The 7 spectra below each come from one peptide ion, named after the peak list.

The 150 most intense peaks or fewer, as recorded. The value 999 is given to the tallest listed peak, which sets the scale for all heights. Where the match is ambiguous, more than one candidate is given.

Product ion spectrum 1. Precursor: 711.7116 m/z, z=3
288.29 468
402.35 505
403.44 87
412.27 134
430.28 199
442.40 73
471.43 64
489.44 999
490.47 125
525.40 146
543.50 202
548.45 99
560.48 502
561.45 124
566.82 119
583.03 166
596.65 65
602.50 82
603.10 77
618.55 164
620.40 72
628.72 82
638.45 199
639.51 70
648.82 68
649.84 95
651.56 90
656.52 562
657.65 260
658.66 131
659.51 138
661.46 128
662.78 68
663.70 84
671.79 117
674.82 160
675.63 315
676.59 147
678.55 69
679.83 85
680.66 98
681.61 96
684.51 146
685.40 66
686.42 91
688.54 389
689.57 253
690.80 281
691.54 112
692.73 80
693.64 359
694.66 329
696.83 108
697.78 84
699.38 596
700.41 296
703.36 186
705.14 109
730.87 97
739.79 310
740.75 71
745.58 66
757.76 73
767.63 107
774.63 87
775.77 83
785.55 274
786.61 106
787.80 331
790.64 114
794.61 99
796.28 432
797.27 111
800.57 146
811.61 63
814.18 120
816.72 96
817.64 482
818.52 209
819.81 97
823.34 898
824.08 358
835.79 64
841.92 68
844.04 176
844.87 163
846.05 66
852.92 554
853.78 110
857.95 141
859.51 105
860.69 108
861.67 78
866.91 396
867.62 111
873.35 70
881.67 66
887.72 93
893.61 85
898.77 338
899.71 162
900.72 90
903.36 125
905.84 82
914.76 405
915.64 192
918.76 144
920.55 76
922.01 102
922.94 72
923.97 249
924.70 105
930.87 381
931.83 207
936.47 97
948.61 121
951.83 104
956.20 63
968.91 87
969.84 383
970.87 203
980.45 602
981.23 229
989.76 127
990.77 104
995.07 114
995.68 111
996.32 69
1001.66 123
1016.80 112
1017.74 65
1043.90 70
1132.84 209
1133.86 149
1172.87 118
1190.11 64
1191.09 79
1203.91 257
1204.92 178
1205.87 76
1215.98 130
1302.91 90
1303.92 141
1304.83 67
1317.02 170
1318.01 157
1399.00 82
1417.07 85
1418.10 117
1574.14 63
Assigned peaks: 288.29 y2, 402.35 y3, 489.44 y4, 560.48 y5, 688.54 y6, 817.64 y7, 1001.66 y9, 583.03 y10++, 618.55 y11++, 739.79 y13++, 796.28 y14++, 852.92 y15++, 430.28 b5, 543.50 b6, 656.52 b7, 785.55 b8, 898.77 b9, 969.84 b10, 1132.84 b11, 1203.91 b12, 602.50 b12++, 787.80 b15++, 823.34 b16++, 866.91 b17++, 980.45 b19++, 471.43 y4-H2O, 800.57 y7-NH3, 412.27 b5-H2O, 525.40 b6-H2O, 638.45 b7-H2O, 767.63 b8-H2O, 914.76 b18-H2O++, 930.87 y17++ or y8, 403.44 y3 M+1, 490.47 y4 M+1, 561.45 y5 M+1, 639.51 b7-H2O M+1, 657.65 b7 M+1, 786.61 b8 M+1, 818.52 y7 M+1, 899.71 b9 M+1, 970.87 b10 M+1, 1133.86 b11 M+1, 1204.92 b12 M+1
Interpretation: GSEGVLIEIAYALEQASNIR
Chance of being right: 0.99

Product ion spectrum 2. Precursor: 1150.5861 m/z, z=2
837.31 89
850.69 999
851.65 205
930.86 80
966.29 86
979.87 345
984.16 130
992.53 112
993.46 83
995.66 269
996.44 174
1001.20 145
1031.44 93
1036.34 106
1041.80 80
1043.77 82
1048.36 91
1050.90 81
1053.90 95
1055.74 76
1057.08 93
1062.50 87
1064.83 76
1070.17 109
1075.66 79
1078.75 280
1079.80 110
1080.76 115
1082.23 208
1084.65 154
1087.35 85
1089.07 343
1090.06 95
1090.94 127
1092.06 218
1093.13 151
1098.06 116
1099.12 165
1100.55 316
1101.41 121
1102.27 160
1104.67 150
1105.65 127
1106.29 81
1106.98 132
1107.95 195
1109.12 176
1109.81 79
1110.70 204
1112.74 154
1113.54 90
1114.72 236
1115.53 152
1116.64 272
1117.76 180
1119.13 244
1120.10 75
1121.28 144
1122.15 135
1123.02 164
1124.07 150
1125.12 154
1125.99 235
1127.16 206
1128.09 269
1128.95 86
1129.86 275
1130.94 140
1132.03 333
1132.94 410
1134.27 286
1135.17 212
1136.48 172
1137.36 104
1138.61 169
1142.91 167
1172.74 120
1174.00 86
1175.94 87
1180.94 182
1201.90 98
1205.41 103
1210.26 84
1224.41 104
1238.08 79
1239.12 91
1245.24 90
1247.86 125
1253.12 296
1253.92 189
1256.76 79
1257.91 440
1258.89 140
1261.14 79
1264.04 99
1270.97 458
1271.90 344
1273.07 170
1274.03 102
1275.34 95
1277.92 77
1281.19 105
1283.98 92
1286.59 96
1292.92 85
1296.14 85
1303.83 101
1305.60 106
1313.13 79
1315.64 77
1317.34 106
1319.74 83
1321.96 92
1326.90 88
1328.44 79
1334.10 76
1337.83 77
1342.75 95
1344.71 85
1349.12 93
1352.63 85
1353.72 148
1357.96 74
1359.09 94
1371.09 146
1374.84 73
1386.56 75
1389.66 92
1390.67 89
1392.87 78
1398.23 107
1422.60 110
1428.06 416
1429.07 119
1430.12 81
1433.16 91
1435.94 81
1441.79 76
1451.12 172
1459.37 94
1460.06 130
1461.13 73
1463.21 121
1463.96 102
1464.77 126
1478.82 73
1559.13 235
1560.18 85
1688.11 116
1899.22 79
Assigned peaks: 850.69 y7, 979.87 y8, 1142.91 y9, 1257.91 y10, 1371.09 y11, 1428.06 y12, 1559.13 y13, 1688.11 y14, 930.86 b9, 1043.77 b10, 1321.96 b12, 1899.22 b17, 851.65 y7 M+1, 1258.89 y10 M+1, 1429.07 y12 M+1, 1560.18 y13 M+1
Interpretation: VSIALEEMGLDYEPHTINIR
Chance of being right: 0.99

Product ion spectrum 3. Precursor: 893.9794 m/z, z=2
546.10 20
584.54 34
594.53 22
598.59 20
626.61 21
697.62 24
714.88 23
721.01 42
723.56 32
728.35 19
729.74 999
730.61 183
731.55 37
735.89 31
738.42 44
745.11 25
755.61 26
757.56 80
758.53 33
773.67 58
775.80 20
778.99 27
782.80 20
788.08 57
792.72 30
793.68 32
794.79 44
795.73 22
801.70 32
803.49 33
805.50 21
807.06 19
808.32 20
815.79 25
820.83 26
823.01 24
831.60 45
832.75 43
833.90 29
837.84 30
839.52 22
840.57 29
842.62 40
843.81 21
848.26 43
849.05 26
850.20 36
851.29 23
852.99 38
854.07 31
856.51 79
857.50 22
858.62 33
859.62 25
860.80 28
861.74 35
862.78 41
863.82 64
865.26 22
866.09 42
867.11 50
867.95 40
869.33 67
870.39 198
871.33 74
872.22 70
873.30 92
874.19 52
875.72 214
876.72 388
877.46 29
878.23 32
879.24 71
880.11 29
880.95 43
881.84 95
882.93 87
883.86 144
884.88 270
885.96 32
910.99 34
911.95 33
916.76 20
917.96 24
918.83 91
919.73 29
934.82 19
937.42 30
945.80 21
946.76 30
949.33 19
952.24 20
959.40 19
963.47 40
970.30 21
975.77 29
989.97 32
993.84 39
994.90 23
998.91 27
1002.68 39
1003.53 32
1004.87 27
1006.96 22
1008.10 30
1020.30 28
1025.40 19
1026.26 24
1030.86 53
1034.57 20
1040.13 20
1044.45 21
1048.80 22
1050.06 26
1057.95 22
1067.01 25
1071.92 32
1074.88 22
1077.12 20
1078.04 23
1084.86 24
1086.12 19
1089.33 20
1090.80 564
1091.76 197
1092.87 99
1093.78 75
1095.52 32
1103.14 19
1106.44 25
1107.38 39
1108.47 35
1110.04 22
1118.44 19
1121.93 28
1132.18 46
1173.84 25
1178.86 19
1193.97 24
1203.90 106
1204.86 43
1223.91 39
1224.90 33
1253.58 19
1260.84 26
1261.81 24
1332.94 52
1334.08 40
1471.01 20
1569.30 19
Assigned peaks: 594.53 y5, 757.56 y6, 1090.80 y9, 1203.90 y10, 1332.94 y11, 584.54 b5, 697.62 b6, 794.79 b7, 1030.86 b9, 1193.97 b10, 1471.01 b12, 884.88 precursor-H2O++, 758.53 y6 M+1, 795.73 b7 M+1, 1091.76 y9 M+1, 1204.86 y10 M+1, 1334.08 y11 M+1
Interpretation: LVELELPHVYYNAAR
Chance of being right: 0.99

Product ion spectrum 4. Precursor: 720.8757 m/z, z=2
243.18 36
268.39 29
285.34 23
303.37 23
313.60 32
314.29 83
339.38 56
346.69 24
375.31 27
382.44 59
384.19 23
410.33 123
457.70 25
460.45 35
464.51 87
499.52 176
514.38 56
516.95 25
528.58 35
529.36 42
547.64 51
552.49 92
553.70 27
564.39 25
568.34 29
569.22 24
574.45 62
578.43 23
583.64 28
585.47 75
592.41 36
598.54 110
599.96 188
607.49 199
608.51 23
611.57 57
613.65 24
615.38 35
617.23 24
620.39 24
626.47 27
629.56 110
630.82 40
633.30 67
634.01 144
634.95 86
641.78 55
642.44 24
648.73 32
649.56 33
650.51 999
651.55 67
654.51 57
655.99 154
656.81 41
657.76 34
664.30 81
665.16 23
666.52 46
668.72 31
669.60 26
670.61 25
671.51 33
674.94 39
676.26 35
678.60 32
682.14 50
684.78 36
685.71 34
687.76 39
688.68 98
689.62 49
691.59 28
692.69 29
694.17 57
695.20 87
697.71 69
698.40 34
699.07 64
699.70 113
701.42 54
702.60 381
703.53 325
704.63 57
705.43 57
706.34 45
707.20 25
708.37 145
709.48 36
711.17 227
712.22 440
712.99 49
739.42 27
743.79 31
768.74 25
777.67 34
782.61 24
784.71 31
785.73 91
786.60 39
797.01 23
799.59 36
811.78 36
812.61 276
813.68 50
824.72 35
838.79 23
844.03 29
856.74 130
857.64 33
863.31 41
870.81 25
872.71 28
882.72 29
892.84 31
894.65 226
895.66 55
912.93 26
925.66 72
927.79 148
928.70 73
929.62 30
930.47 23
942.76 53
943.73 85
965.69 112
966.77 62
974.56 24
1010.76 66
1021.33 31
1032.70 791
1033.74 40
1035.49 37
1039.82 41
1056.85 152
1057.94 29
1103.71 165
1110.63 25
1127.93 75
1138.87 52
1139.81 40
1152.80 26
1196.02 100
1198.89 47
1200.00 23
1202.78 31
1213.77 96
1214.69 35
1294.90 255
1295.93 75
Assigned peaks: 303.37 y3, 629.56 y6, 785.73 y7, 856.74 y8, 927.79 y9, 464.51 y9++, 1056.85 y10, 1127.93 y11, 1198.89 y12, 599.96 y12++, 314.29 b3, 585.47 b6, 812.61 b8, 1010.76 b10, 1138.87 b11, 598.54 b12++, 1294.90 b13, 611.57 y6-H2O, 1039.82 y10-NH3, 712.22 precursor-H2O++, 786.60 y7 M+1, 813.68 b8 M+1, 857.64 y8 M+1, 928.70 y9 M+1, 1057.94 y10 M+1, 1139.81 b11 M+1, 1200.00 y12 M+1, 1295.93 b13 M+1
Interpretation: [+42.0106]-AEAAEAARPTQGVK
Chance of being right: 0.99

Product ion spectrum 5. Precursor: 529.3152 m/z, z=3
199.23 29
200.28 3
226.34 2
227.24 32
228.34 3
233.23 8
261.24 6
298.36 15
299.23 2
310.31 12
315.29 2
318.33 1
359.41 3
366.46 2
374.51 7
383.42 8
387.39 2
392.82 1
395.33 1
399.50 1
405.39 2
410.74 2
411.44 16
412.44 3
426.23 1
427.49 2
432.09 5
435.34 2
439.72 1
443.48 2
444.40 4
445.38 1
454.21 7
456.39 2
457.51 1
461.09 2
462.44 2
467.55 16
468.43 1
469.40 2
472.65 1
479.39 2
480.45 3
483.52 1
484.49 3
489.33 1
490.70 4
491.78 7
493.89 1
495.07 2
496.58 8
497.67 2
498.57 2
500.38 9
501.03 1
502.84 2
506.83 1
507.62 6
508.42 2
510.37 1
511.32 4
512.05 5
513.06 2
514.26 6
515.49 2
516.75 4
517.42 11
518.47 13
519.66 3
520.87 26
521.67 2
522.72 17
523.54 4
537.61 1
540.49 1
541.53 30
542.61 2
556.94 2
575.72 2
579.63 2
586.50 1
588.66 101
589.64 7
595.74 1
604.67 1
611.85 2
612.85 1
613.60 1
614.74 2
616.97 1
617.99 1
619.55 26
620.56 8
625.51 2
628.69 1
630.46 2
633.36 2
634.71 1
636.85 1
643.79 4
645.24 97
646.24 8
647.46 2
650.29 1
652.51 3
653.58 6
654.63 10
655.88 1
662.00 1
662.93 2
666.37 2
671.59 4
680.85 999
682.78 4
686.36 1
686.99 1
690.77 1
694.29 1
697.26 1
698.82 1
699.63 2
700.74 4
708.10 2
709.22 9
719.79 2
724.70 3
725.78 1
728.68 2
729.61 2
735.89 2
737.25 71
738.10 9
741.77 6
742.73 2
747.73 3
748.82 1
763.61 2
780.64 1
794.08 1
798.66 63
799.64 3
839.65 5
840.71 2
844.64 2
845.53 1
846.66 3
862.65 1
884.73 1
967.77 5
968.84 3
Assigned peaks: 619.55 y5, 588.66 y10++, 645.24 y11++, 680.85 y12++, 737.25 y13++, 227.24 b2, 199.23 a2, 620.56 y5 M+1
Interpretation: LLALLEADKPYAIR
Chance of being right: 0.99

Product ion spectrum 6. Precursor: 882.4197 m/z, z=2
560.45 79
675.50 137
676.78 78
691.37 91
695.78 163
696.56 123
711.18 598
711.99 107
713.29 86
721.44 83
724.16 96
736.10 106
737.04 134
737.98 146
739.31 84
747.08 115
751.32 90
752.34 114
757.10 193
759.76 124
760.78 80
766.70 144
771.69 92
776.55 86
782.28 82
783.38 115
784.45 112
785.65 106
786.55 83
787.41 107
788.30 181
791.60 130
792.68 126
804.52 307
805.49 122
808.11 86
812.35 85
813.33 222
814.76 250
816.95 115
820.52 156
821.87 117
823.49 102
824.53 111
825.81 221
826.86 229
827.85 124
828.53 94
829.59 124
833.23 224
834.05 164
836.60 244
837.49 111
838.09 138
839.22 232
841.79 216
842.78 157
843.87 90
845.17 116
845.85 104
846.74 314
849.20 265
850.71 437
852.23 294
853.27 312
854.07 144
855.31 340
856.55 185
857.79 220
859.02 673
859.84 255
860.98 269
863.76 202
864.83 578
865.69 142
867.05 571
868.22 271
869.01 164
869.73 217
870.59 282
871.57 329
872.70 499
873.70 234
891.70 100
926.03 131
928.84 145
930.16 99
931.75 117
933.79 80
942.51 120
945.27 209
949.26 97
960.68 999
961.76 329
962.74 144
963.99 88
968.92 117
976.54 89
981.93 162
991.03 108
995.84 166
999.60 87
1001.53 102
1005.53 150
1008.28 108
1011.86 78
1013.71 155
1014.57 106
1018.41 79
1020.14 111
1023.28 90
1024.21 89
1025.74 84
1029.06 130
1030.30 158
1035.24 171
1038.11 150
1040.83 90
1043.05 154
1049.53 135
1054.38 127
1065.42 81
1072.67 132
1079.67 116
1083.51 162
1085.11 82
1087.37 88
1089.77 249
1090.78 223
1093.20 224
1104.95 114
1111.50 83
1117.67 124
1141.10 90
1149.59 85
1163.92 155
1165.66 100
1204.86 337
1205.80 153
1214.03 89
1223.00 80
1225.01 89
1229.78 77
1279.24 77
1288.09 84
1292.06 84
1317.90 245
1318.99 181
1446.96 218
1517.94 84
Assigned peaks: 960.68 y8, 1089.77 y9, 1204.86 y10, 1317.90 y11, 1446.96 y12, 1517.94 y13, 560.45 b5, 675.50 b6, 804.52 b7, 1229.78 b11, 805.49 b7 M+1, 961.76 y8 M+1, 1205.80 y10 M+1, 1318.99 y11 M+1
Interpretation: M[+15.9949]VAELDEPAEQNFVR
Chance of being right: 0.90

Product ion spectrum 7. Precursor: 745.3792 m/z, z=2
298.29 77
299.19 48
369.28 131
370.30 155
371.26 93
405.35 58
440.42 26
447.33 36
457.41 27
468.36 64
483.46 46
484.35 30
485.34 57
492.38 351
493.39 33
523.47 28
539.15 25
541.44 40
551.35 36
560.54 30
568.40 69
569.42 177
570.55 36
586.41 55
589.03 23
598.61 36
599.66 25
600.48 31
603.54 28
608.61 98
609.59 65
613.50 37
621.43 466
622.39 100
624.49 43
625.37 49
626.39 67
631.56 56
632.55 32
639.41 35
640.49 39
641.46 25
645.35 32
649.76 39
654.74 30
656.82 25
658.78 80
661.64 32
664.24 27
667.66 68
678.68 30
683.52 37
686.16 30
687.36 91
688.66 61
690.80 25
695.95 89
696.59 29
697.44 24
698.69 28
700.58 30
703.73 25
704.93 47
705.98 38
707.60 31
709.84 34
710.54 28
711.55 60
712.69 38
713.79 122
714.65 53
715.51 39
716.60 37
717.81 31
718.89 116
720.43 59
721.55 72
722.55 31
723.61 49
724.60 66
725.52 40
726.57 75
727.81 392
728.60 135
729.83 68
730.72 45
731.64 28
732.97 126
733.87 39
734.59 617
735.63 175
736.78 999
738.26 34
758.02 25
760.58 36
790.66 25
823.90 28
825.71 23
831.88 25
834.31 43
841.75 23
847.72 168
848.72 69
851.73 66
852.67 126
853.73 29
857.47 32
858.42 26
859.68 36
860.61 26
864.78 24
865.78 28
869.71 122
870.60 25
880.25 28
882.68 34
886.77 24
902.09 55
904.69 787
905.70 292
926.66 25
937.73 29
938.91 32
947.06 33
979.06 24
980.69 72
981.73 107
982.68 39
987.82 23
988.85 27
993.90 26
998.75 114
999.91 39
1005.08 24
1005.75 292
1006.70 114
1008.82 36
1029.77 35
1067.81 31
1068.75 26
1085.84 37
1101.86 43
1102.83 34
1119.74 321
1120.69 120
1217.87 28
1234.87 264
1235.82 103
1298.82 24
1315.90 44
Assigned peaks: 405.35 y3, 492.38 y4, 621.43 y5, 734.59 y6, 847.72 y7, 904.69 y8, 1005.75 y9, 1119.74 y10, 1234.87 y11, 695.95 y13++, 485.34 b5, 586.41 b6, 869.71 b9, 998.75 b10, 1085.84 b11, 569.42 b6-NH3, 852.67 b9-NH3, 980.69 b10-H2O, 981.73 b10-NH3, 1298.82 b13-NH3, 457.41 a5, 736.78 precursor-H2O++, 493.39 y4 M+1, 570.55 b6-NH3 M+1, 622.39 y5 M+1, 735.63 y6 M+1, 848.72 y7 M+1, 853.73 b9-NH3 M+1, 870.60 b9 M+1, 905.70 y8 M+1, 982.68 b10-NH3 M+1, 999.91 b10 M+1, 1006.70 y9 M+1, 1120.69 y10 M+1, 1235.82 y11 M+1
Interpretation: VGVDNTGLLESTER
Chance of being right: 0.99

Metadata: The sample was prepared from Selaginella moellendorffii. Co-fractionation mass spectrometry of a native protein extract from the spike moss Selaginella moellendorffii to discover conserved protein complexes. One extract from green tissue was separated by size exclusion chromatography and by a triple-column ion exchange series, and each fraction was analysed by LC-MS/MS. The digest was prepared with trypsin. These spectra were measured on Orbitrap Fusion Lumos. MS2 resolution: low (0.5 m/z tolerance).